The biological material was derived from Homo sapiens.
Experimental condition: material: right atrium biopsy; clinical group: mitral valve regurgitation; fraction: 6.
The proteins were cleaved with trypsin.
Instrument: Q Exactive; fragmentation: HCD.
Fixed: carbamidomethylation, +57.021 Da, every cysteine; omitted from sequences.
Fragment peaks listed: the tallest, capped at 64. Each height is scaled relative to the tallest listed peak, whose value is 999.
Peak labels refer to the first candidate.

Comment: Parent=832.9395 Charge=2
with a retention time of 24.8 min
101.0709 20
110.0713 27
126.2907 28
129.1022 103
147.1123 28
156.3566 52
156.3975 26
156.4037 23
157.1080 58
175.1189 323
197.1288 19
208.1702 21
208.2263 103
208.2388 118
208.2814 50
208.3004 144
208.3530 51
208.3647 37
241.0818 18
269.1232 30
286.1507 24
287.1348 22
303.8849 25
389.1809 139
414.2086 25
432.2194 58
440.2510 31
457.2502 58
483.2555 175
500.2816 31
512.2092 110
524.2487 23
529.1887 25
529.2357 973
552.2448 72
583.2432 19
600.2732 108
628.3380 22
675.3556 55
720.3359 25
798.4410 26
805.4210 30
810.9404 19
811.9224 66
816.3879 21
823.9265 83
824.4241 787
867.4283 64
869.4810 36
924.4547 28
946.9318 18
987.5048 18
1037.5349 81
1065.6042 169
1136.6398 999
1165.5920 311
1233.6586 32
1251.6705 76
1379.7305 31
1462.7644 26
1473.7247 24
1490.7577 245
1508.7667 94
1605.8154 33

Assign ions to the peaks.
101.0709 → imm Q
157.1080 → y1-H2O
175.1189 → y1
197.1288 → PV internal
269.1232 → b2-NH3
286.1507 → b2
287.1348 → y2-NH3
414.2086 → b3
483.2555 → y4-NH3
500.2816 → y4
512.2092 → b4-NH3
529.2357 → b4
583.2432 → b5-NH3
600.2732 → b5
628.3380 → y5
798.4410 → y7
823.9265 → p-H2O²⁺
824.4241 → p-NH3²⁺
867.4283 → b8
869.4810 → y8
924.4547 → b9
1037.5349 → b10
1065.6042 → y10
1136.6398 → y11
1165.5920 → b11
1233.6586 → y12-H2O
1251.6705 → y12
1379.7305 → y13
1462.7644 → a14
1473.7247 → b14-NH3
1490.7577 → b14
1508.7667 → y14

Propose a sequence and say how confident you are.
REQDAPVAGLQPVER
Est. probability: 99%
Other contenders: none found

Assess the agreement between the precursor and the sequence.
m/z calculated: 832.9394. Resulting error: +0.2 ppm.

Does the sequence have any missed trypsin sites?
1; cleavage was missed after R1.

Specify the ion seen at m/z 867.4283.
The peak at m/z 867.4283 is b8: the first 8 residues (REQDAPVA), charge 1+.